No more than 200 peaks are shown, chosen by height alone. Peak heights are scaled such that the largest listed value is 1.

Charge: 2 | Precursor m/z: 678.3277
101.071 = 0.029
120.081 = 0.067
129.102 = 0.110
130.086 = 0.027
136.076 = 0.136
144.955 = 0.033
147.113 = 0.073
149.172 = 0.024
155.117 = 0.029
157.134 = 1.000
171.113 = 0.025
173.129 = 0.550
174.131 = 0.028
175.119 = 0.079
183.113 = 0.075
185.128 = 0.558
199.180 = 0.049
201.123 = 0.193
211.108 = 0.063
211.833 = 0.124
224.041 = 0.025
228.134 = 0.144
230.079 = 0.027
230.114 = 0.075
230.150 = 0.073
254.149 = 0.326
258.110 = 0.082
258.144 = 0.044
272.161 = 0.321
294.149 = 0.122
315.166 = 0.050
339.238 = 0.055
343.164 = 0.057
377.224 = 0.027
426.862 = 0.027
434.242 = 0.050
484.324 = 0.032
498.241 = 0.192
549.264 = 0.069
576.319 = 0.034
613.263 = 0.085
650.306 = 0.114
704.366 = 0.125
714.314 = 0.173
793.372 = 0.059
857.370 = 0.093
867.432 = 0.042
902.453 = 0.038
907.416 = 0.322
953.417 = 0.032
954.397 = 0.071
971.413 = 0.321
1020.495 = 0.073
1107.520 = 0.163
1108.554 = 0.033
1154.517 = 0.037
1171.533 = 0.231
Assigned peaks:
a2	157.134
b2	185.128
internal LS-CO	173.129
b3-H2O	254.149
y8-CH4SO	907.416
y8	971.413
b3	272.161
y10	1171.533
internal LS	201.123
y4	498.241
y6	714.314
internal LN	228.134
y2	294.149
y1-H2O	129.102
y7	857.370
y5	613.263
internal NE[+14.0157]	258.110
internal NE[+14.0157]-CO	230.114
internal LS-H2O	183.113
y9-CH4SO	1020.495
y1	147.113
y2-CH4SO	230.150
y8-NH3	954.397
y5-CH4SO	549.264
Imm-F	120.081
y7-CH4SO	793.372
y4-CH4SO	434.242
internal SLN	315.166
internal LS-CO isotope	174.131
y1-NH3	130.086
Rank 1: ALSLNE[+14.0157]TDGFM[+15.9949]K
Estimated confidence: 0.90
Chemical formula: C58H94N14O21S; Mass error: -2.2 ppm; Explained intensity: 79%; Backbone bonds with an ion: 9 of 11; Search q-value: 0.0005; Protein match: Dihydrolipoyl dehydrogenase (pdhD, P21880); Location: 389-400; Organism: Bacillus subtilis; Residues whose order the peaks leave open: A1-L2, G9-F10

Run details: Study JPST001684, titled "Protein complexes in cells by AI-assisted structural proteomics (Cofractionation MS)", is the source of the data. The sample was taken from Bacillus subtilis subsp. subtilis str. 168. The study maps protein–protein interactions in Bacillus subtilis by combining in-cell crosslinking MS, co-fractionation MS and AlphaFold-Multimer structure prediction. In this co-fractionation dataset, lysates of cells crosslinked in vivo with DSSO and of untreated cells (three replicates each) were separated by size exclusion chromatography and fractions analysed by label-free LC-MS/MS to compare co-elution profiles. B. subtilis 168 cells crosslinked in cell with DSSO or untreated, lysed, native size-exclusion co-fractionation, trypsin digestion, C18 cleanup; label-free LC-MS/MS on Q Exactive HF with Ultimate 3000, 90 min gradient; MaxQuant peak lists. Experimental condition: strain: 168. Digestion protease: trypsin.